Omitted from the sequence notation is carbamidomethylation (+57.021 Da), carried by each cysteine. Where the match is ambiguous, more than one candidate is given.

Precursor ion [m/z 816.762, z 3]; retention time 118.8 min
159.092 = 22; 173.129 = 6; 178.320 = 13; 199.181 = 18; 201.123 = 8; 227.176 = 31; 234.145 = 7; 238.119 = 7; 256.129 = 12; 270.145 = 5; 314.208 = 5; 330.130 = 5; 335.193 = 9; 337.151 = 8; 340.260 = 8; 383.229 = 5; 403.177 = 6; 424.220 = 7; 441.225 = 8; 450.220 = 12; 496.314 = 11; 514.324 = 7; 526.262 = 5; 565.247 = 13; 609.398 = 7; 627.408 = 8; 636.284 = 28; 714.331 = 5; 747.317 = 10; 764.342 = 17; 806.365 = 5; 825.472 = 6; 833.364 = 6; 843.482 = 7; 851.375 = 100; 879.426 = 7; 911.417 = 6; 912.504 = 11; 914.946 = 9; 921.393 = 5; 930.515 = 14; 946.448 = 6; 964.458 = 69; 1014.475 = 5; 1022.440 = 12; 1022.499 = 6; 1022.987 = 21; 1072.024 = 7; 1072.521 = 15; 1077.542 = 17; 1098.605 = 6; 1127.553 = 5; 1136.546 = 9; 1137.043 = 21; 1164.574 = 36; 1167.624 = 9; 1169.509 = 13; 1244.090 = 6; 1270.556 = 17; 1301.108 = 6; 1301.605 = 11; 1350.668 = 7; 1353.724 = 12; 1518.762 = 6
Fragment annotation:
m/z 851.375: y8
m/z 964.458: y9
m/z 1164.574: y11
m/z 227.176: b2
m/z 636.284: y6
m/z 199.181: a2
m/z 764.342: y7
m/z 1077.542: y10
m/z 930.515: b9
m/z 565.247: y5
m/z 1353.724: b14-H2O
m/z 450.220: y4
m/z 256.129: int. SPA
m/z 912.504: b9-H2O
m/z 496.314: b5-H2O
m/z 747.317: y7-NH3
m/z 335.193: y3
m/z 1167.624: b12-H2O
m/z 627.408: b6
m/z 340.260: b3
m/z 201.123: int. IS
m/z 238.119: int. SPA-H2O
m/z 1350.668: y13
m/z 234.145: y2
m/z 609.398: b6-H2O
m/z 843.482: b8
m/z 514.324: b5
m/z 173.129: int. IS-CO
m/z 1098.605: b11
m/z 1518.762: y15
m/z 833.364: y8-H2O
m/z 946.448: y9-H2O
m/z 825.472: b8-H2O
m/z 314.208: int. LIS
Hits: {"LLISSLSESPASVSILSQADN(deam)TSK": 0.99}
Chemical formula: C104H178N26O41; Theoretical neutral mass: 2447.2643 Da; Protein match: IgGFc-binding protein (FCGBP, Q9Y6R7); Protein positions: 55-78; Neutral mass: 2447.264 Da

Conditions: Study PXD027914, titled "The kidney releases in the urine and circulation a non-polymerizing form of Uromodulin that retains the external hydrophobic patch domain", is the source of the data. The specimen is from Homo sapiens. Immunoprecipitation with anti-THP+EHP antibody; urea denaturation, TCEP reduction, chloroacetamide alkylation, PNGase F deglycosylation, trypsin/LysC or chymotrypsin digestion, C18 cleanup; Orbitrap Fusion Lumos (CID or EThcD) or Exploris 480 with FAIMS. Recorded for this sample: method: Orbitrap Fusion Lumos, trypsin digest, EThcD. Enzymatic digestion was performed using trypsin. The peptide ions were fragmented by HCD.